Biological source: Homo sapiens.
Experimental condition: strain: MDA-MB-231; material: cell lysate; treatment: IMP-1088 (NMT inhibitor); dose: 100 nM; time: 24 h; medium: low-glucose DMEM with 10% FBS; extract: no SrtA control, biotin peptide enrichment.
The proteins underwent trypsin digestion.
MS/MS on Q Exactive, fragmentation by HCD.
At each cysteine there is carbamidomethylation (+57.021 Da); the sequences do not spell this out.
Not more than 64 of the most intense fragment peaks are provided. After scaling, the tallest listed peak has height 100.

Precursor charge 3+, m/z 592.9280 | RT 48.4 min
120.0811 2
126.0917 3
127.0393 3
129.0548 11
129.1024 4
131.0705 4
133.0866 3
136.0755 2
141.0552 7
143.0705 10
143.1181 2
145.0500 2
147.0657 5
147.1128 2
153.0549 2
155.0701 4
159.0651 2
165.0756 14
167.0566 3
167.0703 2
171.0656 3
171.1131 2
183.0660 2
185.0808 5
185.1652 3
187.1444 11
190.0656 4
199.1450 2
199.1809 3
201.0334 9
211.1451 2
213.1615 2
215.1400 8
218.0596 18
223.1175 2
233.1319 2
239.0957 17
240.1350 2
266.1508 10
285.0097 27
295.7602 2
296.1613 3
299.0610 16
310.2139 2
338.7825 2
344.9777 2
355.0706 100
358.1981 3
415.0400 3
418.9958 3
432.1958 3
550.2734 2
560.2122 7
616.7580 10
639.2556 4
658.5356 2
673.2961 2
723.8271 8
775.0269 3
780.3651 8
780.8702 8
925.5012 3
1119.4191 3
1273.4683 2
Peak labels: 147.11 (y1 +K) | 639.26 (y5) | 1119.42 (y11) | 560.21 (y11++) | 616.76 (y12++ +I) | 673.30 (y13++ +I) | 723.83 (y14++ +T) | 780.37 (y15++ +I) | 218.06 (b2 +GC) | 432.20 (b4 +IT) | 129.10 (y1-H2O) | 190.07 (a2) | 780.87 (y15++ isotope)
Plausible peptides:
1. GCITIIGGGDTATCCAK with a sodium ion in place of a proton (+21.982 Da); the site is not settled (uncertain)
Observed mass: 1775.762 Da